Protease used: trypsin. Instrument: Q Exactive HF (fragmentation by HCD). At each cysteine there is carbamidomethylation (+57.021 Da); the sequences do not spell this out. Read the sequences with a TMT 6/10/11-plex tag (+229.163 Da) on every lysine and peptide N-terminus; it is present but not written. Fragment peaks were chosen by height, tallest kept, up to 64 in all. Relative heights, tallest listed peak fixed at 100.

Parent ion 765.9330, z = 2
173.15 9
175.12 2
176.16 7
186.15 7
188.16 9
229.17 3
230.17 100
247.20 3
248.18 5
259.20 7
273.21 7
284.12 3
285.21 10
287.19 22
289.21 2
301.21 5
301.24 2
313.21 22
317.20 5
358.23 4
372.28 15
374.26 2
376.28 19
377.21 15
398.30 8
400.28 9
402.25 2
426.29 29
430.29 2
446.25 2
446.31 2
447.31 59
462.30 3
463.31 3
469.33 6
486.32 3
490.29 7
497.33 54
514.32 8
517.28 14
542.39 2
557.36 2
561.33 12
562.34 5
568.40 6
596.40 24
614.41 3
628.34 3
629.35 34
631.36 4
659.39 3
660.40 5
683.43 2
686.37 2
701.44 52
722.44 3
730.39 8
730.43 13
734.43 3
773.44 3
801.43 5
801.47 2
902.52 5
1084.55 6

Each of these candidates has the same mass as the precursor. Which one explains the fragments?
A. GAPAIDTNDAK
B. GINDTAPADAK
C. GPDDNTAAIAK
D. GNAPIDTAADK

Select B (GINDTAPADAK). Match counts for b and y ions: 6 for A, 13 for B, 4 for C and 4 for D.

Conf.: almost certain
Assigned peaks: whole tag 230.17, a1+ 259.20, PAD internal 284.12, b1+ 287.19, a2+ 372.28, y1+ 376.28, b2+ 400.28, y2-NH3+ 430.29, y2+ 447.31, a3+ 486.32, b3+ 514.32, y3+ 562.34, b4+ 629.35, b5+ 730.39, y5+ 730.43, a6+ 773.44, b6+ 801.43, y6+ 801.47, y7+ 902.52, b9+ 1084.55